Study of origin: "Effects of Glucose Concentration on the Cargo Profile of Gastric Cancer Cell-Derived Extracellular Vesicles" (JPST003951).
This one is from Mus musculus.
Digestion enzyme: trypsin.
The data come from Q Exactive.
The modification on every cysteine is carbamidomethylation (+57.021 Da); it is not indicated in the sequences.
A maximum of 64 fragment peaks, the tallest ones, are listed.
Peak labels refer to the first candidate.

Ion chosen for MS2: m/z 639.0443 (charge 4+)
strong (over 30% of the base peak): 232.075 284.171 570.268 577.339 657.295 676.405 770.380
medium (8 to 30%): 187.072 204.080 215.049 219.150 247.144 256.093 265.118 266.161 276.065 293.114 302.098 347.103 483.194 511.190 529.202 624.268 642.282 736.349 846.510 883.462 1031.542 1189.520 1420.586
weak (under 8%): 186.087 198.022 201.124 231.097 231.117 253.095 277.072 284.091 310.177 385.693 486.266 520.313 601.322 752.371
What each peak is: 284.171 -> y2, 570.268 -> y5, 657.295 -> y6, 770.380 -> y7, 385.693 -> y7++, 883.462 -> y8, 736.349 -> y20+++, 232.075 -> b2, 347.103 -> b3, 1420.586 -> b13, 266.161 -> y2-H2O, 752.371 -> y7-H2O, 204.080 -> a2, 187.072 -> int. DA, 201.124 -> int. SI, 265.118 -> int. EY-CO, 276.065 -> int. CD, 293.114 -> int. EY, 302.098 -> int. DAD
Interpretation: ACDADSSDLDKLEYSILSGNDHK
Probability correct: 90%
Could also be: none
Mods: only the fixed ones | Formula: C105H165N29O43S | Theoretical neutral mass: 2552.1337 Da | Bond coverage: 8 of 22 | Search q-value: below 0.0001 | Observed mass: 2552.148 Da | Order taken from the database: A1-C2, A4-E13, Y14-S15, G19-D21, H22-K23